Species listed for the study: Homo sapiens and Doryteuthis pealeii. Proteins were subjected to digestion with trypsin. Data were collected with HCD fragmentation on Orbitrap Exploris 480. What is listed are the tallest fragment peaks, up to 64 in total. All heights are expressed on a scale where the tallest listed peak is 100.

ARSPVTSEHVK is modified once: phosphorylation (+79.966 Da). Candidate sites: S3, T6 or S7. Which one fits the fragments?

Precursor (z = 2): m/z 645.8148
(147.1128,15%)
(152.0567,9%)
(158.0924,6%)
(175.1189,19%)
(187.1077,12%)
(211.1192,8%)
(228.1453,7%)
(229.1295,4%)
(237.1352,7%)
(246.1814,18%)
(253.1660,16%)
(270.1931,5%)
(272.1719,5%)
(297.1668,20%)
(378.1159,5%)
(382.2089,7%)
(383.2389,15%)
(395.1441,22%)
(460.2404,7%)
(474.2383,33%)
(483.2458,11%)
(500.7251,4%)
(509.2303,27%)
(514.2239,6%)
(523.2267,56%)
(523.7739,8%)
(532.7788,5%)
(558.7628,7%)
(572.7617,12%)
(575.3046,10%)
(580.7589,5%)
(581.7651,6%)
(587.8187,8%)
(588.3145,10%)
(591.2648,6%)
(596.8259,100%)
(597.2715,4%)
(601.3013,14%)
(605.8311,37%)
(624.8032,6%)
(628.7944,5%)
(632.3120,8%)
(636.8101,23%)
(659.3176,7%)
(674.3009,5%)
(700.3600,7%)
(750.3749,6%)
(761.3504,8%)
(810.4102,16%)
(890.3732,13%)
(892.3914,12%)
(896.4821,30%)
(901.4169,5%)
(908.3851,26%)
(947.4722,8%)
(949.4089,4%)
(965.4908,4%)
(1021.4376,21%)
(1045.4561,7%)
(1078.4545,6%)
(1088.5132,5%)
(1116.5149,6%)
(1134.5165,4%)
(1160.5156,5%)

A modification at S3 accounts for b3 at 395.1441, y6 at 700.3600 and y8 at 896.4821, whereas one at T6 does not. Modification at S3 explains b3 at 395.1441, y6 at 700.3600 and y8 at 896.4821; modification at S7 does not. The peptide is ARS[Phospho]PVTSEHVK, with the modification on S3.

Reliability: 99%
Labelled peaks: 596.8259 is precursor-H3PO4++; 523.2267 is b9++; 474.2383 is b9-H3PO4++; 896.4821 is y8; 908.3851 is b8; 636.8101 is precursor-H2O++; 395.1441 is b3; 297.1668 is b3-H3PO4; 246.1814 is y2; 810.4102 is b8-H3PO4; 383.2389 is y3; 147.1128 is y1; 890.3732 is b8-H2O; 572.7617 is b10++; 947.4722 is b9-H3PO4; 523.7739 is b10-H3PO4++; 211.1192 is b2-NH3; 228.1453 is b2; 237.1352 is int(HV); 700.3600 is y6; 591.2648 is b5; 514.2239 is b9-H2O++; 674.3009 is b6-H2O; 378.1159 is b3-NH3